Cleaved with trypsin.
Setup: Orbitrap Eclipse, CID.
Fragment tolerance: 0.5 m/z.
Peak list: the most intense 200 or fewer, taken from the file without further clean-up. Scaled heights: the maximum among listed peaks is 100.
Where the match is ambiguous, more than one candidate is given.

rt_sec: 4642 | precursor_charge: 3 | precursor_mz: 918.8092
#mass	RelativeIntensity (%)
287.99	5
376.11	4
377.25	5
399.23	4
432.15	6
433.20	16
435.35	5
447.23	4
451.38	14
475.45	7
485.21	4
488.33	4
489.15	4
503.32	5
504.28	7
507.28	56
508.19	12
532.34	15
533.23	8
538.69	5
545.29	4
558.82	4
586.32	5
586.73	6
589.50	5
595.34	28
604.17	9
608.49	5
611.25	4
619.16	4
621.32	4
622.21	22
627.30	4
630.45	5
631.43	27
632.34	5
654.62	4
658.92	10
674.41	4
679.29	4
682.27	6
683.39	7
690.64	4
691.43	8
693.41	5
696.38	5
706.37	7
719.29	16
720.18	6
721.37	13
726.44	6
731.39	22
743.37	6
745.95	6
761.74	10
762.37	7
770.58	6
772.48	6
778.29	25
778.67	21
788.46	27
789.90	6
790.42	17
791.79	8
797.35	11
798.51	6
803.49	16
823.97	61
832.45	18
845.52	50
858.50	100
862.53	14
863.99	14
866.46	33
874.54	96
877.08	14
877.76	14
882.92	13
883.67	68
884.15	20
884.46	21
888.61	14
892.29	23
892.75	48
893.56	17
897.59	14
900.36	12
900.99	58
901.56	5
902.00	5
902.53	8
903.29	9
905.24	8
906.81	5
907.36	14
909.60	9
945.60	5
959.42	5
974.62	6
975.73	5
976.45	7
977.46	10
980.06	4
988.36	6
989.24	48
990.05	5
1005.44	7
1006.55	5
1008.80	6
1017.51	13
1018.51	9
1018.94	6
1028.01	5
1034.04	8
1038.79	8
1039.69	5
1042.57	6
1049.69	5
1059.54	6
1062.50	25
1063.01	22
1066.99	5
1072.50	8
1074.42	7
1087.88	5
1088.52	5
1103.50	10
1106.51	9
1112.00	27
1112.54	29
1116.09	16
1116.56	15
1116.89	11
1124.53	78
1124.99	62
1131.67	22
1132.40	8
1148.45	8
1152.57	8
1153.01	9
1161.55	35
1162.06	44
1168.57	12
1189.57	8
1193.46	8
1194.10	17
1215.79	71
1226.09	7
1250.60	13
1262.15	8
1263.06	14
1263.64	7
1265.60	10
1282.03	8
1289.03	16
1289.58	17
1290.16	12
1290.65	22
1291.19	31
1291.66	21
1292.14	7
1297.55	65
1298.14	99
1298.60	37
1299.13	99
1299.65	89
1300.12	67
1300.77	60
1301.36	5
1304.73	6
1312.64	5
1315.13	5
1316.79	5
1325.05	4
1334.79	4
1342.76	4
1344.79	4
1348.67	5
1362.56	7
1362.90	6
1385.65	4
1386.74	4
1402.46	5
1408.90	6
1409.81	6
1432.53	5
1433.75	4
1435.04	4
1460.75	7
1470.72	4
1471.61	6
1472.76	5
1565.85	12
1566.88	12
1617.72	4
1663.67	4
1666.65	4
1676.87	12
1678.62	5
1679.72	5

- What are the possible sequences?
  {"[+304.2071]-QVVFPYLNGQDLNSRPDSSASR": "99%"}

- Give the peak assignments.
  433.20 b1, 507.28 y5, 508.19 y5 iso1, 532.34 b2, 595.34 y11^2+, 622.21 y6, 631.43 b3, 632.34 b3 iso1, 719.29 y7, 720.18 y7 iso1, 778.29 b4, 989.24 y18^2+, 1038.79 b6, 1039.69 b6 iso1, 1062.50 y19^2+, 1112.54 y20^2+, 1124.53 b17^2+, 1162.06 y21^2+, 1168.57 b18^2+, 1189.57 y11, 1265.60 b8, 1290.65 b21^2+, 1565.85 b11, 1566.88 b11 iso1

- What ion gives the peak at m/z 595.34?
  m/z 595.34 is due to y11^2+, that is, the last 11 residues (LNSRPDSSASR), charge 2+.

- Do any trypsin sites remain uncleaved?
  No missed cleavages.

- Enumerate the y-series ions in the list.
  y5, y6, y7, y11, y18, y19, y20 and y21.